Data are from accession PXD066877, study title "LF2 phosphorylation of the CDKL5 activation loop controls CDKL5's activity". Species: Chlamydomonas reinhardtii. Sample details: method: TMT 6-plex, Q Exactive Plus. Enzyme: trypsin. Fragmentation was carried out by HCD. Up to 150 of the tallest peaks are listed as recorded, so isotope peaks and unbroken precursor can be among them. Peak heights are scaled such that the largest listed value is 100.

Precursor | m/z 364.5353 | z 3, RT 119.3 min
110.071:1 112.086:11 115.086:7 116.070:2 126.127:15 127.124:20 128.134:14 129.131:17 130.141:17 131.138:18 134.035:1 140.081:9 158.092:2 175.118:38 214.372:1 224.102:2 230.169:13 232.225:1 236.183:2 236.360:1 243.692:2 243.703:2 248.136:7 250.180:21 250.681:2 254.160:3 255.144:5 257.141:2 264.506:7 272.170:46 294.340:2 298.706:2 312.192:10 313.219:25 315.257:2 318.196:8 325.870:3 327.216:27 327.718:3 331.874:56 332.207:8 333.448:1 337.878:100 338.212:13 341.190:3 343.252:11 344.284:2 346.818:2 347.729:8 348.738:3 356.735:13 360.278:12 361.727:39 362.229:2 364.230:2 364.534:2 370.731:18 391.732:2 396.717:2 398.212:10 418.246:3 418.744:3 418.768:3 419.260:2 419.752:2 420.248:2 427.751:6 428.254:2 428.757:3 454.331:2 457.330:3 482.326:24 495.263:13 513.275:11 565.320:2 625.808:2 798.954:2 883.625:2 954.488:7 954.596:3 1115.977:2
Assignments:
y1 +R: 175.118
y2 +P: 272.170
b1 +[+229.1629]-L: 343.252
b2++ +R: 250.180
b3++ +P: 298.706
b4++ +G: 327.216
y1-NH3: 158.092
y2-H2O: 254.160
y2-NH3: 255.144
y3-H3PO4: 341.190
y4-H3PO4: 398.212
y5-H3PO4: 495.263
y5-H3PO4++: 248.136
b2-NH3: 482.326
b5-H3PO4++: 361.727
a1: 315.257
p-H3PO4+++: 331.874
p+++: 364.534
imm R-NH3: 112.086
cleaved tag: 230.169
reporter ion: 126.127
reporter ion: 127.124
reporter ion: 128.134
reporter ion: 129.131
reporter ion: 130.141
reporter ion: 131.138
b2++ isotope: 250.681
b4++ isotope: 327.718
p-H3PO4+++ isotope: 332.207
b5-H3PO4++ isotope: 362.229
Hits:
1. [+229.1629]-LRPGS[+79.9663]PR, probability 99%
Mods: a TMT 6/10/11-plex tag on the N-terminus and phosphorylation on S5 | Chemical formula: C41[13C]4H80N14[15N]O14P | Error: -1.0 ppm | Intensity explained: 58% | Bond coverage: 6 of 6 | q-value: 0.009